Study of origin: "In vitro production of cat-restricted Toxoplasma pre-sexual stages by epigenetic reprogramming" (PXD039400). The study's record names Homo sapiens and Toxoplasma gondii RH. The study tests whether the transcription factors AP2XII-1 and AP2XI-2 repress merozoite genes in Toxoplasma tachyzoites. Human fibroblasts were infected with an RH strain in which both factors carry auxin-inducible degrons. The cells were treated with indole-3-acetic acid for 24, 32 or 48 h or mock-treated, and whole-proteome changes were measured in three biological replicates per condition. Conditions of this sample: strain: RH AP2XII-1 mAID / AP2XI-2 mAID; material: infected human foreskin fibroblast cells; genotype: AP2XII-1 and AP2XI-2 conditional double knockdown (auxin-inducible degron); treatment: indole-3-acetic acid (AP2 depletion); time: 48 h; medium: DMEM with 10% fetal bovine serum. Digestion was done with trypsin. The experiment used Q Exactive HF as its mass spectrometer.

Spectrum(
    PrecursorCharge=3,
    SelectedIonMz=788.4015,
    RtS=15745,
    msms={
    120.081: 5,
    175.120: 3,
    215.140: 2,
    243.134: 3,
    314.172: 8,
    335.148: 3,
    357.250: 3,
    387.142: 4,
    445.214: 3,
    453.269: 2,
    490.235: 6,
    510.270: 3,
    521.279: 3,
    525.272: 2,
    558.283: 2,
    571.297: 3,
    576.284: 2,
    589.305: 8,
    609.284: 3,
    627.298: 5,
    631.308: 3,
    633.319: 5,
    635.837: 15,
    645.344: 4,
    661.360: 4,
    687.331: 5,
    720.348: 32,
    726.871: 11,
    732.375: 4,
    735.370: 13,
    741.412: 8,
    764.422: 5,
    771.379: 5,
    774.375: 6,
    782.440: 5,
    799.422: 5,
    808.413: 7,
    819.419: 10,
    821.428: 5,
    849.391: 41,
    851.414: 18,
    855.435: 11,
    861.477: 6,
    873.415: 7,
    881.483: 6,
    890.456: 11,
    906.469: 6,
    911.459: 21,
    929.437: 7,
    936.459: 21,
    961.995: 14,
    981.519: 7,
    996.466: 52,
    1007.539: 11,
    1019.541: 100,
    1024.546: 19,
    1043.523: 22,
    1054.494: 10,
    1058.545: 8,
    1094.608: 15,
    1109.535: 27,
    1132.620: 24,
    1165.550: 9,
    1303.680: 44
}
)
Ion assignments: {"175.12": "y1 +R", "335.15": "y2 +C[Carbamidomethyl]", "633.32": "y5 +NAI", "720.35": "y6 +S", "849.39": "y7 +E", "996.47": "y8 +F", "1109.54": "y9 +L", "782.44": "b7", "881.48": "b8 +V", "1094.61": "b11 +GGV", "764.42": "b7-H2O", "453.27": "internal-PLLE", "120.08": "Imm-F"}
Sequences that fit:
1) LPLLESEVGGVC[Carbamidomethyl]LFESNAIC[Carbamidomethyl]R - 99%
Mods: carbamidomethylation on C12 and carbamidomethylation on C20; Molecular formula: C102H167N27O33S2; Precursor mass error: +7.0 ppm; Share of listed intensity explained: 27%; Bonds covered: 10 of 20; Source protein: Elongation factor 1-gamma, putative (BN1205_007630, B9Q2T3); Location: 51-71; Observed mass: 2362.183 Da